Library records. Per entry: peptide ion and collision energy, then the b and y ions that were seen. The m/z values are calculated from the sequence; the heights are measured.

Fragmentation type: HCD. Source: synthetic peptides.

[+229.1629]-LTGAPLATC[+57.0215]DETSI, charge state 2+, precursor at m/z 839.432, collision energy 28
219.134 140 y2
320.182 110 y3
343.254 100 b1
444.302 50 b2
572.361 999 b4
669.413 50 b5
782.497 699 b6
853.534 999 b7
954.582 669 b8
1106.503 120 y10
1114.613 230 b9
1229.640 150 b10
1358.682 260 b11
1459.730 50 b12

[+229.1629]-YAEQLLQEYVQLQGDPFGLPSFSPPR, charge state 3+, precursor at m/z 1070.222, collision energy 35
175.119 100 y1
272.172 30 y2
369.224 390 y3
393.234 40 b1
456.257 210 y4
464.271 60 b2
593.313 130 b3
601.322 10 y11++
603.325 240 y5
690.357 30 y6
721.372 410 b4
787.410 929 y7
834.456 689 b5
900.494 60 y8
947.540 709 b6
957.515 210 y9
1075.599 310 b7
1104.584 40 y10
1201.636 999 y11
1204.641 470 b8
1316.663 70 y12
1367.704 260 b9
1373.685 270 y13
1466.773 180 b10
1501.743 120 y14
1594.831 100 b11
1614.828 60 y15
1707.916 30 b12
1742.886 40 y16
1835.974 10 b13
1841.954 10 y17

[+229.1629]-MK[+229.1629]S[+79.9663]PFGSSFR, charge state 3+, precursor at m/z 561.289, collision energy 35
175.119 500 y1
322.187 40 y2
359.738 350 b2++
361.211 140 b1
399.201 20 y7++
409.219 40 y3
443.237 140 b3++
496.251 50 y4
553.273 230 y5
565.298 70 b5++
593.808 40 b6++
754.375 40 b9++
797.394 999 y7

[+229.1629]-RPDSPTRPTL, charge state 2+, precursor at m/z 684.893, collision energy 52
132.102 63 y1
233.150 557 y2
330.202 443 y3
386.271 948 b1
391.722 101 b5++
442.245 443 b6++
483.324 228 b2
486.303 164 y4
598.351 999 b3
684.404 126 y6
685.383 164 b4
771.436 506 y7
883.484 164 b6
983.516 114 y9

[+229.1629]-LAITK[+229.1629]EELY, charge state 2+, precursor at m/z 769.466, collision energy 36
182.081 40 y1
295.165 50 y2
343.254 609 b1
414.291 609 b2
493.344 100 b5++
527.375 290 b3
557.865 300 b6++
622.387 999 b7++
628.423 180 b4
678.929 390 b8++
910.508 160 y5
1011.556 320 y6
1124.640 190 y7
1195.677 410 y8

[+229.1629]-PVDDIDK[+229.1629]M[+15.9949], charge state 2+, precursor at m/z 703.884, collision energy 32
166.053 160 y1
426.291 210 b2
523.311 320 y2
541.318 659 b3
621.361 599 b7++
638.338 90 y3
656.345 559 b4
751.422 170 y4
769.429 130 b5
866.449 220 y5
884.456 999 b6
981.476 80 y6
1241.714 50 b7

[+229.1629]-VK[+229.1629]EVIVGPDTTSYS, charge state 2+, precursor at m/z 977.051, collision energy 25
269.113 80 y2
329.239 40 b1
356.145 20 y3
457.193 30 y4
558.241 30 y5
592.394 100 b7++
640.921 30 b8++
686.497 30 b2
698.434 669 b9++
748.958 360 b10++
770.320 130 y7
799.482 739 b11++
815.539 70 b3
827.342 519 y8
842.998 999 b12++
914.608 170 b4
924.530 619 b13++
926.410 210 y9
1027.692 330 b5
1039.494 50 y10
1126.760 599 b6
1183.781 140 b7
1395.861 40 b9
1496.909 20 b10